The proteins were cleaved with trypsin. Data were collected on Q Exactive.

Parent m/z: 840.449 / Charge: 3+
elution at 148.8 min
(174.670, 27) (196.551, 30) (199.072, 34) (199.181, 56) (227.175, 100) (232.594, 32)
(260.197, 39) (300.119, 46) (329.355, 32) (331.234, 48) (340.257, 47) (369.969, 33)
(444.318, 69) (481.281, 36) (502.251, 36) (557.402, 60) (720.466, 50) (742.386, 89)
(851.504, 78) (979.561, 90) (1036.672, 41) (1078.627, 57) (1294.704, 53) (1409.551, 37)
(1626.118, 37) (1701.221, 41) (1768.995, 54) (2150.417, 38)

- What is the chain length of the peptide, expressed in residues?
  The peptide has 23 residues.

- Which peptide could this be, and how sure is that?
  1. LILAGPDSTEVESEVQMYLLALK (confidence 0.99)

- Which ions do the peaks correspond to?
  260.197 = y2, 331.234 = y3, 444.318 = y4, 557.402 = y5, 720.466 = y6, 851.504 = y7, 979.561 = y8, 1078.627 = y9, 1294.704 = y11, 227.175 = b2, 340.257 = b3, 199.181 = a2, 300.119 = int(PDS)

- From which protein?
  Microsomal triglyceride transfer protein (MTTP, A0A671WSL7), residues 493 to 515.